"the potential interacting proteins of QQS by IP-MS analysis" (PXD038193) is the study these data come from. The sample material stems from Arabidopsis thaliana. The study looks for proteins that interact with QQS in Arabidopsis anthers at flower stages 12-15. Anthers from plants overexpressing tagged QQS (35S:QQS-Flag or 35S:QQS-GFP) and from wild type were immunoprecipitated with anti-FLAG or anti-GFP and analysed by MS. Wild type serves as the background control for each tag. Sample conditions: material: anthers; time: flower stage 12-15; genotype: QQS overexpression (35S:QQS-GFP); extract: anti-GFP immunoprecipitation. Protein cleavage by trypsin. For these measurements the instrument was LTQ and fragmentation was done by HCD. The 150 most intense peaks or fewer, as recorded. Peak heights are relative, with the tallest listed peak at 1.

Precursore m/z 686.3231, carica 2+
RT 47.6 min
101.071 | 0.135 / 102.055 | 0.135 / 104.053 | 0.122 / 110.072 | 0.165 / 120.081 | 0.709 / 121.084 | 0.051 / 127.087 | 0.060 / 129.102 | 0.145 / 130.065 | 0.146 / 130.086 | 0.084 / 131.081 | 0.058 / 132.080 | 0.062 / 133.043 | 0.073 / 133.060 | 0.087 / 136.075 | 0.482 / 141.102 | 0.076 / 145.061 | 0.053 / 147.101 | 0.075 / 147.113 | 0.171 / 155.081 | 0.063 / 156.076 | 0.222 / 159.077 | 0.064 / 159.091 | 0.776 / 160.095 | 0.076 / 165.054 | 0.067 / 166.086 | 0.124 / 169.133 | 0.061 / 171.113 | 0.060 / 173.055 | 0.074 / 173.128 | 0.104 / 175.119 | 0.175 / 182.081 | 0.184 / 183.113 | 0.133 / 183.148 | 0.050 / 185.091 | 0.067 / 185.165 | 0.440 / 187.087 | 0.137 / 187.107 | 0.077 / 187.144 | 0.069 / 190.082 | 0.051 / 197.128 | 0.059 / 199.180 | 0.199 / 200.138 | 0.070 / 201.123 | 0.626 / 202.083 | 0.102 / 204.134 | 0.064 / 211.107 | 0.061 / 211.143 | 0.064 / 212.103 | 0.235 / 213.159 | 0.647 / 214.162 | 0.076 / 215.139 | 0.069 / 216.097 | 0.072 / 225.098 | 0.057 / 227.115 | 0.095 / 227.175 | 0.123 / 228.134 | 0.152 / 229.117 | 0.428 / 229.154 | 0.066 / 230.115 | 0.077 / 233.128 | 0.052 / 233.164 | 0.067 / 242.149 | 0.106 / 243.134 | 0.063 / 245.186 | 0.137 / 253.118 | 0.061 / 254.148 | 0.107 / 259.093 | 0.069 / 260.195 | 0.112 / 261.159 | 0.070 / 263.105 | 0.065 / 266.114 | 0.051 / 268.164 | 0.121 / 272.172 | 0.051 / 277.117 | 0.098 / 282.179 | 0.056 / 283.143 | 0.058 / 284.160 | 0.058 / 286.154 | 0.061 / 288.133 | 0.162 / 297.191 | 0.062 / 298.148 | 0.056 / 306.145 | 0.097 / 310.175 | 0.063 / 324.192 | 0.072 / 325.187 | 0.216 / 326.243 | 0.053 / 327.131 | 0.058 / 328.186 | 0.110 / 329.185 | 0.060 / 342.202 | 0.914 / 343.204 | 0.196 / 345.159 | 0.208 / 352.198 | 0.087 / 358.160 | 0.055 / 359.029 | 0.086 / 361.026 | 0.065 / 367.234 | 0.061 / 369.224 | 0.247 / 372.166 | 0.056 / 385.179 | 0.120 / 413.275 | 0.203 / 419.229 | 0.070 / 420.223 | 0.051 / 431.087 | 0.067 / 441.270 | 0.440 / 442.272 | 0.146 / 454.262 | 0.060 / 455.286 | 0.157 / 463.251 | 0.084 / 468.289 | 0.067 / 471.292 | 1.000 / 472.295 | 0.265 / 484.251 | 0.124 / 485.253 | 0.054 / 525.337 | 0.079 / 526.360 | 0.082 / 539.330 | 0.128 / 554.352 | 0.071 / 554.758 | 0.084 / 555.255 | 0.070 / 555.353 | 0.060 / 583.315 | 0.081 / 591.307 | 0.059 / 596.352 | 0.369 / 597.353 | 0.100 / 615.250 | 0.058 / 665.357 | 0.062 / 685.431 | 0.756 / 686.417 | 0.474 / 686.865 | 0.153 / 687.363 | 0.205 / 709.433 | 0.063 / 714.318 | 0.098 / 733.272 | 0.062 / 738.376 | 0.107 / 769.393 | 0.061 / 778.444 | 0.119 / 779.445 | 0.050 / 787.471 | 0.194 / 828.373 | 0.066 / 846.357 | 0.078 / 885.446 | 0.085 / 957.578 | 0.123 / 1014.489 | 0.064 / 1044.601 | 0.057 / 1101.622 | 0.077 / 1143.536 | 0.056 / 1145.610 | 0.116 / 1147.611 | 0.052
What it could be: {"DLEEFFQSTAGK": "99%"}
Molecular formula: C61H90N14O22
Explained intensity: 15%
Cleavages seen: 8 of 11
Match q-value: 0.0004
Neutral mass: 1370.632 Da
Assignments:
- F immonium, 120.081
- a2, 201.123
- b2, 229.117
- y1, 147.113
- y1-18, 129.102
- Q immonium, 101.071
- E immonium, 102.055
- y7, 738.376
- y8, 885.446
- y1-17, 130.086
- y5, 463.251
- y2-17, 187.107
- y9, 1014.489
- y2, 204.134
- b2-18, 211.107
- y6, 591.307
- y10, 1143.536
- b3, 358.160
- F immonium isotope, 121.084